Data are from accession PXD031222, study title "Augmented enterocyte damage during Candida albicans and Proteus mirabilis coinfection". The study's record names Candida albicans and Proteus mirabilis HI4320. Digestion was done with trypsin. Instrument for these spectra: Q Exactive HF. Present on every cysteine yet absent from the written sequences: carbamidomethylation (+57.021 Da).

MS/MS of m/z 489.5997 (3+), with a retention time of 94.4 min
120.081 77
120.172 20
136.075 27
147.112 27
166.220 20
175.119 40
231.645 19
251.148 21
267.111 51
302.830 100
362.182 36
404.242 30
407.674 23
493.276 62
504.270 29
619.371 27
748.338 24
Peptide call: HELIIIDETLDR (fairly high)
Modifications: none
Chemical formula: C64H107N17O22
Monoisotopic mass: 1465.7777 Da
Cleavages seen: 5 of 11
Fragment ions: y1 at 175.119, y4 at 504.270, y6 at 748.338, b2 at 267.111, b4 at 493.276, b3-18 at 362.182